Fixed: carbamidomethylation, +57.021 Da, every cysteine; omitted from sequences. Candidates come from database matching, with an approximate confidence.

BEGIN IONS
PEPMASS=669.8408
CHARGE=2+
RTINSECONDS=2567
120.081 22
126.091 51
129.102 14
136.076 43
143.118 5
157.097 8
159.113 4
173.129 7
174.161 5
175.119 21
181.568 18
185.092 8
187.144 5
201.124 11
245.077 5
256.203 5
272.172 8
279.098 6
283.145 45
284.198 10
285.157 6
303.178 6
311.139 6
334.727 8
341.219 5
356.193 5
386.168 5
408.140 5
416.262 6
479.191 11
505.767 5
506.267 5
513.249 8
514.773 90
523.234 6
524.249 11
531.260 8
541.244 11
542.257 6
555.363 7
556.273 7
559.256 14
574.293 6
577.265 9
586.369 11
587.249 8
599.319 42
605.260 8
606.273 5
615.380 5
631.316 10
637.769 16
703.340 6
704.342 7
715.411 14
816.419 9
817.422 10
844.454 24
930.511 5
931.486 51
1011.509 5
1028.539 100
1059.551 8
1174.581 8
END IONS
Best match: YFPSEEK(+42.01)LQR
How sure: 0.99
Chemical formula: C61H91N15O19 | Calculated monoisotopic mass: 1337.6616 Da | Precursor mass error: +4.1 ppm | Bonds covered: 8 of 9 | From protein: 2-oxoglutarate dehydrogenase, mitochondrial (KGD1, P20967) | Protein positions: 802-811 | Taxon: Saccharomyces cerevisiae | Residues the ladder does not order: Y1-F2
Explained peaks:
- y(8), 1028.539
- y(8)²⁺, 514.773
- imm. K(ac)-NH3, 126.091
- y(7), 931.486
- a(2), 283.145
- imm. Y, 136.076
- y(6), 844.454
- imm. F, 120.081
- y(1), 175.119
- y(5), 715.411
- y(4), 586.369
- K(+42.01)L internal, 284.198
- PS internal, 185.092
- PS-CO internal, 157.097
- y(3), 416.262
- y(2), 303.178
- b(2), 311.139
- y(8)-H2O²⁺ isotope, 506.267
- y(8)-NH3, 1011.509
- K(+42.01)L-CO internal, 256.203
- y(8)-H2O²⁺, 505.767
- imm. K(ac), 143.118

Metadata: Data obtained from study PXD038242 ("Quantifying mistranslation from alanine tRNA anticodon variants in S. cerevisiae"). Species sampled: Saccharomyces cerevisiae. Enzyme used for proteolysis: trypsin. Fragmentation was carried out by HCD, with Orbitrap Eclipse as the instrument.